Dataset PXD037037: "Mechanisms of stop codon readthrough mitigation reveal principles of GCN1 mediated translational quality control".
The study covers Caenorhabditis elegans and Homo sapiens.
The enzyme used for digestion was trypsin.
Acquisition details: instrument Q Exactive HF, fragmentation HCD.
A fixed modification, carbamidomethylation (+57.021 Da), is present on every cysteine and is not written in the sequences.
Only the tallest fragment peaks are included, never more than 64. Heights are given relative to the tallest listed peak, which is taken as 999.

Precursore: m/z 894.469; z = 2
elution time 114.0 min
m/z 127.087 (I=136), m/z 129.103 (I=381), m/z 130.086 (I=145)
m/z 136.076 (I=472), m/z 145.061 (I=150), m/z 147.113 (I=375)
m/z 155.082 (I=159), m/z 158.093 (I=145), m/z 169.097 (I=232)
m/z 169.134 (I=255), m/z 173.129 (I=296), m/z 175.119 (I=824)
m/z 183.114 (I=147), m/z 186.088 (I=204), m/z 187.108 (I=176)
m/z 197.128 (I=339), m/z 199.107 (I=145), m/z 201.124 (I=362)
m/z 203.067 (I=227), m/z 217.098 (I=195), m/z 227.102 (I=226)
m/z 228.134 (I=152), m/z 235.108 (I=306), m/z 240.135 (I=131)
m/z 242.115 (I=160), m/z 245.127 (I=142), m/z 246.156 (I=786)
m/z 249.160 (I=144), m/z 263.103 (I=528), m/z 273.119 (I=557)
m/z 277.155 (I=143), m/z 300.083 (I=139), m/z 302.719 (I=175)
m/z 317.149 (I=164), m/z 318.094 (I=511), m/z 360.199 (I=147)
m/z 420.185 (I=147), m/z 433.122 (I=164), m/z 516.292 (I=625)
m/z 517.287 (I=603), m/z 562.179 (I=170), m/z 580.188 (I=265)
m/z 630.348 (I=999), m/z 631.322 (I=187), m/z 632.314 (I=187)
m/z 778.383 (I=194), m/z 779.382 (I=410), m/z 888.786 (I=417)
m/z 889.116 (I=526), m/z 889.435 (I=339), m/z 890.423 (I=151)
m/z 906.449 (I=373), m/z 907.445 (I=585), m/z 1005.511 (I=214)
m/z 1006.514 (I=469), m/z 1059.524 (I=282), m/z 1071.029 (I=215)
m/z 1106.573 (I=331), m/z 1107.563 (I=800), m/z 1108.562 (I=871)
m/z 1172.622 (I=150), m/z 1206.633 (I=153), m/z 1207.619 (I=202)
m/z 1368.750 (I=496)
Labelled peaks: 147.11 [y1 +K] | 630.35 [y6] | 1172.62 [y11] | 1368.75 [y13 +PV] | 145.06 [b2 +SG] | 273.12 [b3 +Q] | 420.19 [b4 +F] | 1059.52 [b10] | 129.10 [y1-H2O] | 130.09 [y1-NH3] | 245.13 [a3]
Ranked matches:
- SGQFPVIENSVPVGETK | 90%
PTMs: none; Calculated monoisotopic mass: 1786.9101 Da; Protein match: Condensin complex subunit capg-1 (capg-1, G5EFJ4); Order taken from the database: S1-G2, P5-V6, I7-S10, P12-T16
Probably mixed in: FDSDDVTVQFDGVNAR, charge 2, m/z 892.91; its peaks: 175.12 [y1] | 246.16 [y2] | 263.10 [b2] | 360.20 [y3] | 516.29 [y5] | 580.19 [b5] | 631.32 [y6] | 778.38 [y7] | 906.45 [y8] | 1005.51 [y9]